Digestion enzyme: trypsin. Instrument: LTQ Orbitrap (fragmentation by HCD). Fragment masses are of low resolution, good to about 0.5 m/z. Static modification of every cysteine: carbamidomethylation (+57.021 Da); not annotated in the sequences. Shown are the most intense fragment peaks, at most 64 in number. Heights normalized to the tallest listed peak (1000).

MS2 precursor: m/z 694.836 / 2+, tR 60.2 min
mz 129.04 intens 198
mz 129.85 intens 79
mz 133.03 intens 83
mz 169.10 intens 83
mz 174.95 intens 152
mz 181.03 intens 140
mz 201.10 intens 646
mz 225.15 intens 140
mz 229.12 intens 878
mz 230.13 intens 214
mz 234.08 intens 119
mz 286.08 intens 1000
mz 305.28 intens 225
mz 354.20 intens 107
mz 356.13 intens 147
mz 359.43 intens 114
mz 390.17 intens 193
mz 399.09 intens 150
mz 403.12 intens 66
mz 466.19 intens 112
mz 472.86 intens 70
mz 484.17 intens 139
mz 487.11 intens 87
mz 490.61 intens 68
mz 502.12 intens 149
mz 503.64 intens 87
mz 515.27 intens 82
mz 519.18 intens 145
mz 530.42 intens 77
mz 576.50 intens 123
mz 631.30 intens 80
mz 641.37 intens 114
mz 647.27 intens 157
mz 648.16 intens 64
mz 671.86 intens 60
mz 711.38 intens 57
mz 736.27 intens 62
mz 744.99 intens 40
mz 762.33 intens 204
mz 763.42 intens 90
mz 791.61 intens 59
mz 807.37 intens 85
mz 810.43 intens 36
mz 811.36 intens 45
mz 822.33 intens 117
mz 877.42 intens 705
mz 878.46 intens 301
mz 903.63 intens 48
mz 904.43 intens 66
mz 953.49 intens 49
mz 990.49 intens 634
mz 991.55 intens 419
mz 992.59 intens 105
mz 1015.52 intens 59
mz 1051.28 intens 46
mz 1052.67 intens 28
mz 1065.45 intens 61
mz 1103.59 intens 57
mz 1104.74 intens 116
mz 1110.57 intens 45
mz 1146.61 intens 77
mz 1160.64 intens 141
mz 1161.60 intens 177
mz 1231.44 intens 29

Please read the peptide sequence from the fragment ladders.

The precursor at m/z 694.836, charge 2+, has a neutral mass of 1387.657 Da.

Here is the y series, read from the C-terminus and starting from water plus a proton (19.018):
y1 174.95: +155.93 = R
y3 390.17: +215.22 = a gap, perhaps K/Q + S, or N + T
y4 519.18: +129.01 = E
y5 647.27: +128.09 = K/Q
y6 762.33: +115.06 = D
y7 877.42: +115.09 = D
y8 990.49: +113.07 = L/I
y9 1103.59: +113.10 = L/I
y10 1160.64: +57.05 = G
Beyond the last y ion, up to the whole peptide (MH+): 228.02 = a gap, perhaps D + L/I, or E + V, or M + P, or N + N

The b ions, taken from the N-terminus, build up from a proton (1.007):
b2 229.12: +228.11 = a gap, perhaps D + L/I, or E + V, or M + P, or N + N
b3 286.08: +56.96 = G
b4 399.09: +113.01 = L/I

So far the sequence reads [gap 228.11]GLLDD(K/Q)E[gap 215.22]R, with masses in place of the unread parts. Leu and Ile weigh the same, so both are written L.

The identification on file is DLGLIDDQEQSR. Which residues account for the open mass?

228.11 Da is DL, whose residues add up to 228.111.
215.22 Da is QS, whose residues add up to 215.091.
Total: 1387.658 Da calculated, 1387.657 Da from the precursor.

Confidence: secure
Ion assignments:
| m/z | ion |
|---|---|
| 286.08 | b3 |
| 229.12 | b2 |
| 877.42 | y7 |
| 201.10 | a2 |
| 990.49 | y8 |
| 991.55 | y8 iso1 |
| 878.46 | y7 iso1 |
| 762.33 | y6 |
| 390.17 | y3 |
| 647.27 | y5 |
| 174.95 | y1 |
| 399.09 | b4 |
| 502.12 | y4-NH3 |
| 519.18 | y4 |
| 1160.64 | y10 |
| 763.42 | y6 iso1 |
| 648.16 | y5 iso1 |
| 1103.59 | y9 |
| 1110.57 | b10-NH3 |